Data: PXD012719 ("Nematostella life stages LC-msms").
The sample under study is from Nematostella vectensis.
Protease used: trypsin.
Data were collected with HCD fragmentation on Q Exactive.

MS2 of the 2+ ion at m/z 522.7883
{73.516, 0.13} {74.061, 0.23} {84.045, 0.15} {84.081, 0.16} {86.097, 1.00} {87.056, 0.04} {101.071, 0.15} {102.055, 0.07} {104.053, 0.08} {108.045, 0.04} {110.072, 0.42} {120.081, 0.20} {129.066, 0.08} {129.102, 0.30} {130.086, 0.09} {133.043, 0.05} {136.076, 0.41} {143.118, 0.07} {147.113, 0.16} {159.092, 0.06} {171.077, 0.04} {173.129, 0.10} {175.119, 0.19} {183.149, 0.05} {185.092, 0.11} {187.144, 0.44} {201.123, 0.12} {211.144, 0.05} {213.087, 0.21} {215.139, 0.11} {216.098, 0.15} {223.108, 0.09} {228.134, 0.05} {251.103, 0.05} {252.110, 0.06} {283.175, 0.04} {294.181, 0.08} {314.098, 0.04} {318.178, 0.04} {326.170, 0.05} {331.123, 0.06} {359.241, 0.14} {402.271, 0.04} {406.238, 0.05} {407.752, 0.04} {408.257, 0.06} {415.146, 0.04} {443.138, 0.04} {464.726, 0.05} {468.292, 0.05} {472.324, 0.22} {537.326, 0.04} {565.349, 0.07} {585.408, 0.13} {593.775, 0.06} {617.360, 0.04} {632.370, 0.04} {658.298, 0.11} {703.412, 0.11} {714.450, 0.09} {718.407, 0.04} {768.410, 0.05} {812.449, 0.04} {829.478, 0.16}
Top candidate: TNDEIIAIR
Certainty: very strong, 99%
Elemental formula: C44H77N13O16
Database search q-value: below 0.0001
Source protein: Annexin (NEMVEDRAFT_v1g134949, A7SW86)
Protein positions: 128-136
Taxon: Nematostella vectensis
Observed mass: 1043.562 Da
Order not fixed by the main ion series: T1-N2, A7-I8
Ion assignments:
{73.516, 0.13}[?] {74.061, 0.23}[a1] {84.045, 0.15}[imm(E-H2O)] {84.081, 0.16}[?] {86.097, 1.00}[imm(L/I)] {87.056, 0.04}[imm(N)] {101.071, 0.15}[?] {102.055, 0.07}[imm(E)] {104.053, 0.08}[?] {108.045, 0.04}[?] {110.072, 0.42}[?] {120.081, 0.20}[?] {129.066, 0.08}[?] {129.102, 0.30}[?] {130.086, 0.09}[?] {133.043, 0.05}[?] {136.076, 0.41}[?] {143.118, 0.07}[?] {147.113, 0.16}[?] {159.092, 0.06}[?] {171.077, 0.04}[?] {173.129, 0.10}[?] {175.119, 0.19}[y1] {183.149, 0.05}[?] {185.092, 0.11}[?] {187.144, 0.44}[?] {201.123, 0.12}[?] {211.144, 0.05}[?] {213.087, 0.21}[?] {215.139, 0.11}[?] {216.098, 0.15}[b2] {223.108, 0.09}[?] {228.134, 0.05}[?] {251.103, 0.05}[?] {252.110, 0.06}[?] {283.175, 0.04}[?] {294.181, 0.08}[?] {314.098, 0.04}[b3-NH3] {318.178, 0.04}[?] {326.170, 0.05}[?] {331.123, 0.06}[b3] {359.241, 0.14}[y3] {402.271, 0.04}[?] {406.238, 0.05}[y7-H2O(2+)] {407.752, 0.04}[?] {408.257, 0.06}[?] {415.146, 0.04}[?] {443.138, 0.04}[b4-NH3] {464.726, 0.05}[?] {468.292, 0.05}[?] {472.324, 0.22}[y4] {537.326, 0.04}[?] {565.349, 0.07}[?] {585.408, 0.13}[y5] {593.775, 0.06}[?] {617.360, 0.04}[?] {632.370, 0.04}[?] {658.298, 0.11}[?] {703.412, 0.11}[?] {714.450, 0.09}[y6] {718.407, 0.04}[?] {768.410, 0.05}[?] {812.449, 0.04}[y7-NH3] {829.478, 0.16}[y7]